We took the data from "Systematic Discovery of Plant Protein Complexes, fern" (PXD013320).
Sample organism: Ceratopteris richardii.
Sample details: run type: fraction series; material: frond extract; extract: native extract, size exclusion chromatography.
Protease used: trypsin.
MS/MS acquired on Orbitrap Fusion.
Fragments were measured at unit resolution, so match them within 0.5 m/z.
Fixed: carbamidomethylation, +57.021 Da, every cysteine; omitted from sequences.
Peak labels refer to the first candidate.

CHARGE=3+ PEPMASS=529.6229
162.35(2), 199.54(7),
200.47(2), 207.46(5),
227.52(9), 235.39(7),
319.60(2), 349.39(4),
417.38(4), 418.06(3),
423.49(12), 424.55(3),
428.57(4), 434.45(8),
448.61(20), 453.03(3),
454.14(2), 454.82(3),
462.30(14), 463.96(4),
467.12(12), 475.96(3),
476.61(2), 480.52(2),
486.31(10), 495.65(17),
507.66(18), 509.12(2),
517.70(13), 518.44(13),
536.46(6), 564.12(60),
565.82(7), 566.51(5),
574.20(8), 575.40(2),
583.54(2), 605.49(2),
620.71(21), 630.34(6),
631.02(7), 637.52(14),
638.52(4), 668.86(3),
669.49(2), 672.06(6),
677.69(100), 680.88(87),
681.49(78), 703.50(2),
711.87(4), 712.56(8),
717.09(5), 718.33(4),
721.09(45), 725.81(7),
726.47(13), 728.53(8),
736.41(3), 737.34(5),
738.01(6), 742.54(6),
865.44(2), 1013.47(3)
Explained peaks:
423.49 y3
536.46 y4
637.52 y5
680.88 y12²⁺
227.52 b2
475.96 b9²⁺
518.44 y4-H2O
448.61 y12-H2O³⁺
486.31 y13-H2O³⁺
467.12 b9-H2O²⁺
517.70 b10-H2O²⁺
424.55 y3+i
638.52 y5+i
Peptide: LLTEAGHEVTLFTR (0.99)
Chemical formula: C71H115N19O22; Calculated mass: 1585.8464 Da; Intensity explained: 28%; Backbone bonds with an ion: 4 of 13; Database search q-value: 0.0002; Protein's organism: Ceratopteris richardii